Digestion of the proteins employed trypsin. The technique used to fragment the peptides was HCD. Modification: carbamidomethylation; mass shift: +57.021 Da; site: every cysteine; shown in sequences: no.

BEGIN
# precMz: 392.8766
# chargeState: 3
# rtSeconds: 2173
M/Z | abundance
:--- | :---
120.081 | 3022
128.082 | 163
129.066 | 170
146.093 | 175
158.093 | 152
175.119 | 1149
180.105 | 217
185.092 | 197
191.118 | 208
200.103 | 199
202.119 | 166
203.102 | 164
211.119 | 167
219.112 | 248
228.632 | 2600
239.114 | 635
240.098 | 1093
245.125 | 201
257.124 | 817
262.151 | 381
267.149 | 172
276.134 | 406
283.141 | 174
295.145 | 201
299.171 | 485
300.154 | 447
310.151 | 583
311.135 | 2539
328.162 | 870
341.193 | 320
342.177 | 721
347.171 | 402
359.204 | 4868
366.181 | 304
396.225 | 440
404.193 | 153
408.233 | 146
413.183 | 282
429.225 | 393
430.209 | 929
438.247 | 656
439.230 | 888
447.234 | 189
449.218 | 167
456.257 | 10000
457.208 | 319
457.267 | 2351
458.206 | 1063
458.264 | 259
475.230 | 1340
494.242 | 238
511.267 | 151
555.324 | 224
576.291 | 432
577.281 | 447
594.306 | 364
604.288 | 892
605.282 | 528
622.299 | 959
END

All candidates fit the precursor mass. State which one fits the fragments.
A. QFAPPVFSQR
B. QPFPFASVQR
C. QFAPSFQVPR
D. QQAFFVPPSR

Choose D, QQAFFVPPSR. b and y ions matched to peaks: 3 for A, 1 for B, 3 for C and 11 for D.

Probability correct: 0.99
Peak identities:
120.081,imm F
158.093,y1-NH3
175.119,y1
180.105,y3^2
185.092,PS internal
191.118,AF-CO internal
200.103,QA internal
219.112,AF internal
228.632,y4^2
239.114,b2-H2O
240.098,b2-NH3
245.125,y2-NH3
257.124,b2
262.151,y2
267.149,FF-CO internal
295.145,FF internal
310.151,b3-H2O
311.135,b3-NH3
328.162,b3
341.193,y3-H2O
342.177,y3-NH3
347.171,QAF internal
359.204,y3
366.181,AFF internal
438.247,y4-H2O
439.230,y4-NH3
447.234,a4
456.257,y4
458.206,b4-NH3
475.230,b4
494.242,QAFF internal
555.324,y5
594.306,a5
604.288,b5-H2O
622.299,b5